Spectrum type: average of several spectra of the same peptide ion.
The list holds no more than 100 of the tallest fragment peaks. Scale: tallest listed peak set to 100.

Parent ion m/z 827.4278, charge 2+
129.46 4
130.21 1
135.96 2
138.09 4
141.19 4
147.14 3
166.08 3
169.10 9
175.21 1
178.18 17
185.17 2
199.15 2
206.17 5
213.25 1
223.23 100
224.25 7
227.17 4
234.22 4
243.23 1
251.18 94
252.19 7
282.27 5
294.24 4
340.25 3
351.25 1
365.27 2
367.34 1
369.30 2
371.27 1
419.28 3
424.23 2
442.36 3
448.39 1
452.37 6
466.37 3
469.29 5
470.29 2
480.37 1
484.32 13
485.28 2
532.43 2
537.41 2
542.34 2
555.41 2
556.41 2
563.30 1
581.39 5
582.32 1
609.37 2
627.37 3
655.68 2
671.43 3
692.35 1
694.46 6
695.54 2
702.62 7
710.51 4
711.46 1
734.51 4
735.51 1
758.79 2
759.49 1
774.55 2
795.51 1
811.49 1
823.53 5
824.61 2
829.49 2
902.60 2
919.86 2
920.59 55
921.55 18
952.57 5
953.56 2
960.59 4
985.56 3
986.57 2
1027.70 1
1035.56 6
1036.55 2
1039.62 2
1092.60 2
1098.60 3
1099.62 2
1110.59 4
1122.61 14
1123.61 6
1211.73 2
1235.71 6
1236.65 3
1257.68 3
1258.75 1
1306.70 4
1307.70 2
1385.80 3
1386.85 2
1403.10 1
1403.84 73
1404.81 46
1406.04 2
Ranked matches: {"HLPAISDPEIESAFK": "near certain, 99%"}
Monoisotopic mass: 1652.8410 Da
Share of listed intensity explained: 71%
Order not fixed by the main ion series: H1-L2, S12-A13
Ions assigned: {"y1": 147.14, "a2": 223.23, "b2-NH3": 234.22, "b2": 251.18, "y2": 294.24, "b4": 419.28, "y4": 452.37, "b5": 532.43, "y5": 581.39, "y5 isotope": 582.32, "y6": 694.46, "y6 isotope": 695.54, "y13^2+": 702.62, "b7": 734.51, "b7 isotope": 735.51, "y7": 823.53, "y7 isotope": 824.61, "y8-H2O": 902.60, "y8": 920.59, "y8 isotope": 921.55, "b9": 960.59, "y9": 1035.56, "y9 isotope": 1036.55, "y10": 1122.61, "y10 isotope": 1123.61, "y11": 1235.71, "y11 isotope": 1236.65, "y12": 1306.70, "y12 isotope": 1307.70, "y13-H2O": 1385.80, "y13": 1403.84, "y13 isotope": 1404.81}

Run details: Organism(s): Zea mays. Fragmented by HCD. Fragment masses are of low resolution, good to about 0.5 m/z.